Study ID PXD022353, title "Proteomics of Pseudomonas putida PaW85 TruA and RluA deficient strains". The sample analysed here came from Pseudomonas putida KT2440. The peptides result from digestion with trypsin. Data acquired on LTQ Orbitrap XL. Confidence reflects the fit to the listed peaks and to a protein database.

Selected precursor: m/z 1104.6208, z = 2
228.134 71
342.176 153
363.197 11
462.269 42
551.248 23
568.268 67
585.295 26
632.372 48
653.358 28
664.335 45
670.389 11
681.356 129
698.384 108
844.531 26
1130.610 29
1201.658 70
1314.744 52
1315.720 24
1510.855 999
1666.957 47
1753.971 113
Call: LNNISGVPVLANGDLVGIVTSR [99%]
Mods: none
Precursor mass error: -0.2 ppm
Share of listed intensity explained: 90%
Cleavages seen: 12 of 21
Protein match: Inosine-5'-monophosphate dehydrogenase (guaB, Q88P22)
Protein positions: 115-136
Neutral mass: 2207.227 Da
Residues the ladder does not order: L1-N2, G6-V7, P8-V9, N12-D14, L15-V16, G17-I18, T20-R22
Peaks accounted for:
b2: 228.134
b3: 342.176
y3: 363.197
y4: 462.269
y6: 632.372
a7: 670.389
b7-NH3: 681.356
b7: 698.384
y8: 844.531
y11: 1130.610
y12: 1201.658
y13: 1314.744
y15: 1510.855
y17: 1666.957
y18: 1753.971